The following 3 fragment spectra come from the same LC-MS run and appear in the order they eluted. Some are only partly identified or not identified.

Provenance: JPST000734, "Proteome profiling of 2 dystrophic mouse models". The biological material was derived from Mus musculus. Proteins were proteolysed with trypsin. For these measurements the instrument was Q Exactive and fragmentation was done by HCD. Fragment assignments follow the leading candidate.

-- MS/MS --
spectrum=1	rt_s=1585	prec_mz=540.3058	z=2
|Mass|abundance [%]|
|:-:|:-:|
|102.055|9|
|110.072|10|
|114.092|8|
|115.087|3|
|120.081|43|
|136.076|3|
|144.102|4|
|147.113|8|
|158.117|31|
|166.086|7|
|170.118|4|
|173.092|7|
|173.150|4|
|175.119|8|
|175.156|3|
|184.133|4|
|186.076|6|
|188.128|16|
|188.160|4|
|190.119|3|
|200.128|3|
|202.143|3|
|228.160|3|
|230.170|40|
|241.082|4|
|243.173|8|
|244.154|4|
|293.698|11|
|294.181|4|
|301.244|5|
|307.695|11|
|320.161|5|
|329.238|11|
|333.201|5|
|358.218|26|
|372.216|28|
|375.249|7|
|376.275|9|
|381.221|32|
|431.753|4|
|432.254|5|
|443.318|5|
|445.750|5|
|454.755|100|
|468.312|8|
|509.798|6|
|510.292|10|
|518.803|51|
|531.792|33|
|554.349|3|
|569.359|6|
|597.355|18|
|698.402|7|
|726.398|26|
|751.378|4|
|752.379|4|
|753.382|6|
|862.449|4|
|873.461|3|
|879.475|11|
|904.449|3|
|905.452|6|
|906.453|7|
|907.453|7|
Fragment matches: none
Peptide call: none found

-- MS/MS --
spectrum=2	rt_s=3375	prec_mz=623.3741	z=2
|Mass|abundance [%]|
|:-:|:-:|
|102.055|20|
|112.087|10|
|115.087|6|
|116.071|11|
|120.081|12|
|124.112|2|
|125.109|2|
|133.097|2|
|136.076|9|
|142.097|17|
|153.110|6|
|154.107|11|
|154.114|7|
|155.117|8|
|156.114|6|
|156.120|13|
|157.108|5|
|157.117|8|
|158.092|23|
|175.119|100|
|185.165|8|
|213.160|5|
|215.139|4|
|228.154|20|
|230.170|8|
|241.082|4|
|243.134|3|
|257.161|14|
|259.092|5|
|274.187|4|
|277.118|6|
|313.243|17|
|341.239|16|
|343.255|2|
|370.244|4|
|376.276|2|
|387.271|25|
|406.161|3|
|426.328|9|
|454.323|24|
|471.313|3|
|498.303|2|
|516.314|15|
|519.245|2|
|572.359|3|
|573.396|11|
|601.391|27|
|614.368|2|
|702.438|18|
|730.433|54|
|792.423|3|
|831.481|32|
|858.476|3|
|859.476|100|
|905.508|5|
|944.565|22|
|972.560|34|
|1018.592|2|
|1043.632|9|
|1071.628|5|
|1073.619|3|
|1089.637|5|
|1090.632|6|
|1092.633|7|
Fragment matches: none
Peptide call: no peptide assigned

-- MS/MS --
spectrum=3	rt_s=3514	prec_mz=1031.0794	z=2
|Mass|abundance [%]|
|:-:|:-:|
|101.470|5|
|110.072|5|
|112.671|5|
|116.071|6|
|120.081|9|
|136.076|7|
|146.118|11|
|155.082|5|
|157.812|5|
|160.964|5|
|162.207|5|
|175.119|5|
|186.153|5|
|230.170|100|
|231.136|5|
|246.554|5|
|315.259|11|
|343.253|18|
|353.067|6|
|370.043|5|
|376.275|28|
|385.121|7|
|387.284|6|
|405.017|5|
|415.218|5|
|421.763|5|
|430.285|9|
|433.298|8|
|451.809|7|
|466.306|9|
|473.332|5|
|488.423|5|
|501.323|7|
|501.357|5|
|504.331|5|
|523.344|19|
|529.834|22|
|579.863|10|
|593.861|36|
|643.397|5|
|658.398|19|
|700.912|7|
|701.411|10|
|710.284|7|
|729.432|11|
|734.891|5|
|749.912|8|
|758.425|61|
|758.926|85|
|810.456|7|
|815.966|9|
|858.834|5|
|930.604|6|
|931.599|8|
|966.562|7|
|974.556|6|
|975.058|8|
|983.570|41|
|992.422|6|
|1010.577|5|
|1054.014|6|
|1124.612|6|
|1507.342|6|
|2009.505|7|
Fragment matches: none
Peptide call: no peptide assigned